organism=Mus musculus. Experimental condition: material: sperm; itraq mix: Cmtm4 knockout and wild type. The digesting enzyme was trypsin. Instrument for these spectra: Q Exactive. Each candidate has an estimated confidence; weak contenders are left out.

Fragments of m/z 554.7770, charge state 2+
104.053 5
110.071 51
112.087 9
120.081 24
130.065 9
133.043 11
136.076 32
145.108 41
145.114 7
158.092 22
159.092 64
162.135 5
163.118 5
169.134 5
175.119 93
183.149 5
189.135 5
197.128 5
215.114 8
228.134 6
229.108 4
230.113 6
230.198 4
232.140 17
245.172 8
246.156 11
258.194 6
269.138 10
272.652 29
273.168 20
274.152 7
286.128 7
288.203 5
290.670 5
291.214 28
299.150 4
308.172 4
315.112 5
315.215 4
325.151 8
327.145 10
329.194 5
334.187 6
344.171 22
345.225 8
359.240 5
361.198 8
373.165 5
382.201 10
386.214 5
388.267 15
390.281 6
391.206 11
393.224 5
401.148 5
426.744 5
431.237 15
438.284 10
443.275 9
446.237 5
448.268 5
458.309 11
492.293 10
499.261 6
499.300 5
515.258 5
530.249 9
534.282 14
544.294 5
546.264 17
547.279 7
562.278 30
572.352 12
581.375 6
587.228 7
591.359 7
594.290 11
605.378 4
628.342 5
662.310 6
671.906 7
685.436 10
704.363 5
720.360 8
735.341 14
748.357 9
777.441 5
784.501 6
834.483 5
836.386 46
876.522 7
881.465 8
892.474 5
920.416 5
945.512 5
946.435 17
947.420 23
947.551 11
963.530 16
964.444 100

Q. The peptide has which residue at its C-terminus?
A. R, that is, arginine.

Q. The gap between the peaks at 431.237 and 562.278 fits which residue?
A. Here the gap is 131.041, a match for methionine (M) with its residue mass of 131.040.

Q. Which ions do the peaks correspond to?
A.
y1+: 175.119
y2+: 361.198
y3+: 547.279
y5+: 735.341
y6+: 836.386
b1+: 273.168
b3+: 431.237
b4+: 562.278
b5+: 748.357
y1-NH3+: 158.092
y2-NH3+: 344.171
y3-NH3+: 530.249
a1+: 245.172
a4+: 534.282
a5+: 720.360
p-NH3++: 546.264
imm(M): 104.053
imm(R-NH3): 112.087
imm(W): 159.092
tag ion: 145.108

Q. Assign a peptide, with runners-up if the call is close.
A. (itraq4)-QTGMWWR
Assignment confidence: confident, 98%